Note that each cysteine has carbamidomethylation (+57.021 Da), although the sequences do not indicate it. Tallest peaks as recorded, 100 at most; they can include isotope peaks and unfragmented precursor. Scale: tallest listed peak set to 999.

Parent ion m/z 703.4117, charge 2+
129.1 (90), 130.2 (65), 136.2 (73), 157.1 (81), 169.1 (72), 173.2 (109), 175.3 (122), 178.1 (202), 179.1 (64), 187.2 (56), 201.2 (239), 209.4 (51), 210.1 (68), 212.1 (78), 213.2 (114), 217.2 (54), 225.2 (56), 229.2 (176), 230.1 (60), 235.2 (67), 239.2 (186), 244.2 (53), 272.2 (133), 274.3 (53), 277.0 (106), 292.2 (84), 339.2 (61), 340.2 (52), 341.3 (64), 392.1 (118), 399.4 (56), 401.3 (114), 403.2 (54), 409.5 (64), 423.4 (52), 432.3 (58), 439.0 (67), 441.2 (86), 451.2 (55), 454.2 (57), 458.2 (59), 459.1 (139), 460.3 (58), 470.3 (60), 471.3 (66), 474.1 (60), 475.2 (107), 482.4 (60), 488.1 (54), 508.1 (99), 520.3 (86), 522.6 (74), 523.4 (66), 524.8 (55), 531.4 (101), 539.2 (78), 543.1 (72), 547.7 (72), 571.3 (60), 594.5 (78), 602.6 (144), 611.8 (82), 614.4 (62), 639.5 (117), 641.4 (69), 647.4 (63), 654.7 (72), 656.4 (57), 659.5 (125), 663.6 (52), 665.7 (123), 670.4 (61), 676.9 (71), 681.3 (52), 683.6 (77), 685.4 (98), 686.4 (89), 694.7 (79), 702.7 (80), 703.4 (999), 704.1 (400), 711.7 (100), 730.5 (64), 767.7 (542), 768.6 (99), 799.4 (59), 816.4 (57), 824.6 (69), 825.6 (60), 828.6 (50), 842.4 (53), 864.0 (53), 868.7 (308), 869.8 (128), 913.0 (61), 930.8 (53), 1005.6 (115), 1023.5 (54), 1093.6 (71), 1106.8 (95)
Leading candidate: SLVTHTPAPTLLR
Certainty: very high, 99%
Modifications: none
Calculated mass: 1404.8089 Da
Explained intensity: 24%
Bond coverage: 6 of 12
Protein: Ornithine aminotransferase, putative (DR_1415, Q9RUH1)
Position in protein: 481-493
Order not shown by the fragments: S1-L2, T4-H5, A8-L12
Fragment annotation: 175.3: y1, 670.4: y6, 767.7: y7, 868.7: y8, 1106.8: y10, 201.2: b2, 639.5: b6, 157.1: y1-H2O, 520.3: b5-H2O, 173.2: a2, 272.2: a3, 401.3: b4 or y3, 1005.6: y9 or b10, 694.7: p-H2O²⁺, 768.6: y7+i, 869.8: y8+i

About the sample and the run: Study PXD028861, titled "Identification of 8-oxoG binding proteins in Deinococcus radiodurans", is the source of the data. The sample was taken from Deinococcus radiodurans R1 = ATCC 13939 = DSM 20539. The study searches for proteins in Deinococcus radiodurans that preferentially bind RNA carrying the oxidative lesion 8-oxoG. Whole-cell lysates were pulled down with biotinylated RNA oligonucleotides carrying 8-oxoG or unmodified guanine, and the bound proteins were identified by LC-MS/MS and compared between the two baits. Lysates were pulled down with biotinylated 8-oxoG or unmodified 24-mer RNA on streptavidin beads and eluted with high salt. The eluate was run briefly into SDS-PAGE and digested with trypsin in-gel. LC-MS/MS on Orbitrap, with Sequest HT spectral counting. Conditions of this sample: strain: R1 (ATCC 13939); material: whole-cell lysate; genotype: wild type; treatment: 8-oxoG-modified RNA bait; medium: TGY; time: harvested at OD600 0.8; extract: RNA affinity pull-down eluate. Proteins were digested with trypsin. Fragmentation type: HCD. Expect fragment mass errors of up to 0.5 m/z.